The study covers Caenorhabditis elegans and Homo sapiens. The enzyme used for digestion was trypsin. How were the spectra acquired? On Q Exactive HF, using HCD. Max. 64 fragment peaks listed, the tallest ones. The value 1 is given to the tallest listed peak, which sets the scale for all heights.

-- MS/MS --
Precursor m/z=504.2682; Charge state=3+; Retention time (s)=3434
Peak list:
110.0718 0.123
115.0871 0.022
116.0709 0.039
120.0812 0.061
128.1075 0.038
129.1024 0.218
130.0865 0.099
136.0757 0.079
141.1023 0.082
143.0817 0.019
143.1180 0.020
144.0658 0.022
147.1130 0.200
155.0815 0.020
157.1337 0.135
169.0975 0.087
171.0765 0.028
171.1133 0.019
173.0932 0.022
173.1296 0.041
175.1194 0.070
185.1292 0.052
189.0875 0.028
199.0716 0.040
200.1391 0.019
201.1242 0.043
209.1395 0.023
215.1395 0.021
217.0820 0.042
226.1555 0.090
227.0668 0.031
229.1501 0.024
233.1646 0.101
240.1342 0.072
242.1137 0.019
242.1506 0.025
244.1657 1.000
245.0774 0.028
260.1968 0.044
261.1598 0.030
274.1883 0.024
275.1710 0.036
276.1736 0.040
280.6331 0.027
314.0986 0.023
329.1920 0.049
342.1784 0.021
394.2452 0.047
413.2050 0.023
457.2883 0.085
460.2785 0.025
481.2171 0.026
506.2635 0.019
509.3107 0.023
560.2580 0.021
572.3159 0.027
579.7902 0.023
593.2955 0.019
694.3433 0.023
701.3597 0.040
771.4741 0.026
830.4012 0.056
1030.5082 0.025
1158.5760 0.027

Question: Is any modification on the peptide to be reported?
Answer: No reportable modification.

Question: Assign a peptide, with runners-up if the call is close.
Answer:
#1 PAAIGASLEEDGPRK (confidence 0.98)

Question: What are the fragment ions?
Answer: 129.1024 is y1-H2O+; 130.0865 is y1-NH3+; 141.1023 is a2+; 147.1130 is y1+; 169.0975 is b2+; 229.1501 is y4++; 240.1342 is b3+; 242.1506 is int AIG; 342.1784 is y6-H2O++; 457.2883 is y4+; 572.3159 is y5+; 579.7902 is y11++; 701.3597 is y6+; 830.4012 is y7+; 1030.5082 is y9+; 1158.5760 is y11+

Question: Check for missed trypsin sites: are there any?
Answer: 1 found, after R14.

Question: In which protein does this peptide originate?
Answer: Spliceosome associated factor 3, U4/U6 recycling protein (sart-3, Q17430, Caenorhabditis elegans), residues 771 to 785.

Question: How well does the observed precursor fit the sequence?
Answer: Since the calculated m/z is 504.2669, the error works out to +2.7 ppm.